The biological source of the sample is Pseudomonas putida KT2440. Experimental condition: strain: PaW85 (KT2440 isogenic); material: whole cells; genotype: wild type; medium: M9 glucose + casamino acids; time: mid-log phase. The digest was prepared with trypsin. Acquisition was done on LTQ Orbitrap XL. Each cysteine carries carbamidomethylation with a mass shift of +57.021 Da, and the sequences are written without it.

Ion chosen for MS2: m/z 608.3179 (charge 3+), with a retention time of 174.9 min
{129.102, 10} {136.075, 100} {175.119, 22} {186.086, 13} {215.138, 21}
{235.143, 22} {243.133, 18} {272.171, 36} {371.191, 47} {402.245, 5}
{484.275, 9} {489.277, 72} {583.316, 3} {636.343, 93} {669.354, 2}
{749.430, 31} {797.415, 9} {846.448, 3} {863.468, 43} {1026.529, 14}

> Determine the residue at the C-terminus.
Arginine, i.e. R.

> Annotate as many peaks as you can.
* 175.119 = y1 +R
* 402.245 = y3 +QV
* 489.277 = y4 +S
* 636.343 = y5 +F
* 749.430 = y6 +L
* 863.468 = y7 +N
* 1026.529 = y8 +Y
* 243.133 = b2 +LE
* 371.191 = b3 +Q
* 484.275 = b4 +I
* 669.354 = b6 +GQ
* 797.415 = b7 +Q
* 846.448 = y7-NH3
* 215.138 = a2
* 186.086 = int(GQ)
* 136.075 = immonium Y

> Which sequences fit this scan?
LEQIGQQYNLFSQVR [99%]

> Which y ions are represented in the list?
y1, y3, y4, y5, y6, y7 and y8.

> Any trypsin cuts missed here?
No site was missed.